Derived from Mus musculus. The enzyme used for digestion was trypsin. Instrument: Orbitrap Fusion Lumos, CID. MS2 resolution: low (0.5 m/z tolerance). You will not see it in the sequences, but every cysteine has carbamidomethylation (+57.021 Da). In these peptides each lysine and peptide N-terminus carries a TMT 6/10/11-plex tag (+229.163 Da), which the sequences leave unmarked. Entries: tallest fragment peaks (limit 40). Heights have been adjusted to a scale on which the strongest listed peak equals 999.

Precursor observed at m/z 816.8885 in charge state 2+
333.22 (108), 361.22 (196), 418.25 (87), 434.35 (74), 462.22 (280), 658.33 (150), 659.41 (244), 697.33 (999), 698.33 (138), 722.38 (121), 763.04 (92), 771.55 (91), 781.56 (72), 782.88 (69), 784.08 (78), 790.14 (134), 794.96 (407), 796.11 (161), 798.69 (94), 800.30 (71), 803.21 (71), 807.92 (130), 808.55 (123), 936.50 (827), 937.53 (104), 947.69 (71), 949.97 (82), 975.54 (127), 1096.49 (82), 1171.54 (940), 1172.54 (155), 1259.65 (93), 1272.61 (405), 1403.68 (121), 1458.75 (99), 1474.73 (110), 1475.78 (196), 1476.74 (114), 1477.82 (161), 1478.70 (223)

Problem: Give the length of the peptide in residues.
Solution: Peptide length = 11 residues.

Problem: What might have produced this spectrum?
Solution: MTPYVDCYAQR
Match confidence: 99%

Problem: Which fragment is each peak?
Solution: y5 697.33 | y9 1171.54 | y10 1272.61 | b1 361.22 | b2 462.22 | b4 722.38 | b6 936.50 | b7 1096.49 | b8 1259.65 | b10 1458.75 | a1 333.22 | a2 434.35 | precursor-H2O++ 807.92 | y5 isotope 698.33 | b6 isotope 937.53 | y9 isotope 1172.54

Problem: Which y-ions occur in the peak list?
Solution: y5, y9 and y10.